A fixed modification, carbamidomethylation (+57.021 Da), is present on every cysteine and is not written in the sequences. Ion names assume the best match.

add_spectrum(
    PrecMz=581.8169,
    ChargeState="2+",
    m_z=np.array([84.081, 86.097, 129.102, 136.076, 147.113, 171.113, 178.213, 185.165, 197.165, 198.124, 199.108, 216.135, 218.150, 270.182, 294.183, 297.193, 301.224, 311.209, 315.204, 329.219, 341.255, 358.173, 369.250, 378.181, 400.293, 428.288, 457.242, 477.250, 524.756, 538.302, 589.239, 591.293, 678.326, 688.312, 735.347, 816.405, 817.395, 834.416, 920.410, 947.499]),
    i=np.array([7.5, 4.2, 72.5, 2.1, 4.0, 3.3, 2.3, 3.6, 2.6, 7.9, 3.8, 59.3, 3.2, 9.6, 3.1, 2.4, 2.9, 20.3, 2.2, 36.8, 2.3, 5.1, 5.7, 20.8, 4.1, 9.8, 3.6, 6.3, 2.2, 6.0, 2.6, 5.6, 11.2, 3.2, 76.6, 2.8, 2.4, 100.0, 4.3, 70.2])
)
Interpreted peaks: 147.113 [y1 +K]; 218.150 [y2 +A]; 378.181 [y3 +C]; 477.250 [y4 +V]; 591.293 [y5 +N]; 678.326 [y6 +S]; 735.347 [y7 +G]; 834.416 [y8 +V]; 947.499 [y9 +I]; 538.302 [y10++ +K]; 216.135 [b2 +SK]; 329.219 [b3 +I]; 428.288 [b4 +V]; 129.102 [y1-H2O]; 816.405 [y8-H2O]; 817.395 [y8-NH3]; 198.124 [b2-H2O]; 199.108 [b2-NH3]; 311.209 [b3-H2O]; 301.224 [a3]; 400.293 [a4]; 270.182 [int(IVG)]; 341.255 [int(KIV)]; 358.173 [int(VGSN)]; 84.081 [imm(K-NH3)]; 86.097 [imm(L/I)]
Best candidate: SKIVGSNVCAK, secure, 99%
Modifications: only the fixed ones | Calculated monoisotopic mass: 1161.6176 Da | Share of listed intensity explained: 93% | Residues the ladder does not order: none

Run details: The sample was obtained from Borreliella burgdorferi.